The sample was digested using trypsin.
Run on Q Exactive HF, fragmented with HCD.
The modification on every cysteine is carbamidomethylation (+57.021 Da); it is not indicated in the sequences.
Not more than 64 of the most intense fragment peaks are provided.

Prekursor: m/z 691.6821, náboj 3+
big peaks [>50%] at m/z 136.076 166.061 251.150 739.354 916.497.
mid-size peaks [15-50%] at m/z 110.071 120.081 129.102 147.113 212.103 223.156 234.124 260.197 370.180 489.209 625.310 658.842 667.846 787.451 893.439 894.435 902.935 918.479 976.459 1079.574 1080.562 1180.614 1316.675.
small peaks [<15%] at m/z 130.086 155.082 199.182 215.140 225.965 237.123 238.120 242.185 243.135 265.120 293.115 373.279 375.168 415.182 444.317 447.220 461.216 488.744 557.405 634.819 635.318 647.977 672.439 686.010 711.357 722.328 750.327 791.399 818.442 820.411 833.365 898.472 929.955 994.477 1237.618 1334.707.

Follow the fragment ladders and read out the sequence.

Precursor neutral mass is 2072.024 Da (m/z 691.6821, charge state 3+).

y ladder, starting at 19.018 for water plus a proton, read from the C-terminus:
y1 147.113: +128.095 = K
y2 260.197: +113.084 = L/I
y3 373.279: +113.082 = L/I
y4 444.317: +71.038 = A
y5 557.405: +113.088 = L/I
y6 672.439: +115.034 = D
y7 787.451: +115.012 = tentatively D
y8 916.497: +129.046 = E
y9 1079.574: +163.077 = Y
y10 1180.614: +101.040 = T
y11 1237.618: +57.004 = G
Gap between the last y ion and the whole peptide (MH+): 835.41 = residues not identified by this step

b fragments, read from the N-terminus, starting with one proton (1.007):
b2 251.150: +250.143 = tentatively H + L/I, order unknown
b 625.310: +374.160 = residues not identified by this step
b 739.354: +114.044 = N
b 893.439: +154.085 = tentatively G + P, order unknown
b 994.477: +101.038 = T

The complement of y 1237.618 lies 97.07 from b 739.354: P

Sequence with mass gaps: <gap 250.143><gap 374.160>NPGTYE<gap 115.012>DLALLK. Read L as L or I.

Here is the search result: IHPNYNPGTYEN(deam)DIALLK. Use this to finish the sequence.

IH accounts for the 250.143 gap (calc. 250.143).
PNY accounts for the 374.160 gap (calc. 374.159).
N(deam) accounts for the 115.012 gap (calc. 115.027).
Whole peptide: calculated 2072.021 Da, measured 2072.024.

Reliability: very high
Peak assignments: {"immonium H": 110.071, "y1-18": 129.102, "y1-17": 130.086, "immonium Y": 136.076, "y1": 147.113, "int PG": 155.082, "int PN": 212.103, "a2": 223.156, "int TY-28": 237.123, "y2-18": 242.185, "b2": 251.150, "y2": 260.197, "int TY": 265.120, "int YE": 293.115, "b6^2": 370.180, "y3": 373.279, "int PNY": 375.168, "int N(deam)DIA": 415.182, "y4": 444.317, "b8^2": 447.220, "b9-18^2": 488.744, "int PNYN": 489.209, "y5": 557.405, "b5": 625.310, "y12-18^2": 658.842, "y12^2": 667.846, "y6": 672.439, "parent-17^3": 686.010, "a6": 711.357, "b6-17": 722.328, "b6": 739.354, "y7": 787.451, "b8": 893.439, "y8-18": 898.472, "y16-18^2": 902.935, "y8": 916.497, "b9-18": 976.459, "b9": 994.477, "y9": 1079.574, "y10": 1180.614, "y11": 1237.618, "y12-18": 1316.675, "y12": 1334.707}